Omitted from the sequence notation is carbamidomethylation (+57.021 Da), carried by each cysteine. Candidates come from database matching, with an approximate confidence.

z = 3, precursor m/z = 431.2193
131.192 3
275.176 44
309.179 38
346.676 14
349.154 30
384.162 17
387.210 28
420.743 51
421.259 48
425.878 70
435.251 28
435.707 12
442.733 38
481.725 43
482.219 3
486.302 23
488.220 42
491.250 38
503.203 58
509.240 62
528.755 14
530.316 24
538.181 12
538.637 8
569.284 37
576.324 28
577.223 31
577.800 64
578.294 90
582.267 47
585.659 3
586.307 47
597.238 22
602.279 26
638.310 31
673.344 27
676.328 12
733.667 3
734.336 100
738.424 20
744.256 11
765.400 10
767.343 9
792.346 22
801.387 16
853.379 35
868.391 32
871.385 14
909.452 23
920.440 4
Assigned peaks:
| m/z | ion |
|---|---|
| 275.176 | y_3 +GAK |
| 491.250 | y_5 +TN[+0.9840] |
| 734.336 | y_7 +DQ |
| 871.385 | y_8 +H |
| 577.800 | y_11^2+ +AVL |
| 421.259 | b_4 |
| 673.344 | b_6 +HD |
| 801.387 | b_7 +Q |
| 509.240 | b_9^2+ +TN[+0.9840] |
| 602.279 | y_6-NH3 |
| 853.379 | y_8-H2O |
| 569.284 | y_11-NH3^2+ |
| 442.733 | b_8-H2O^2+ |
| 528.755 | b_10-H2O^2+ |
Proposed peptide: HAVLHDQTN[+0.9840]GAK
Chance of being right: 98%
Not ruled out: none found
Modifications: deamidation on N9 | Molecular formula: C54H86N18O19 | Monoisotopic mass: 1290.6317 Da | Precursor error: +3.4 ppm | Matched intensity: 37% | Species: Chlamydomonas reinhardtii | Observed mass: 1290.636 Da | Stretches of unproven order: A2-L4, T8-N9, G10-K12

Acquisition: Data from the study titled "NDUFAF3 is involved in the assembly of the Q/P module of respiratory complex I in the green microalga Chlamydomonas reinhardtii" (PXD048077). Sample source (organism): Chlamydomonas reinhardtii. The proteins underwent trypsin digestion. Spectrometer: Q Exactive.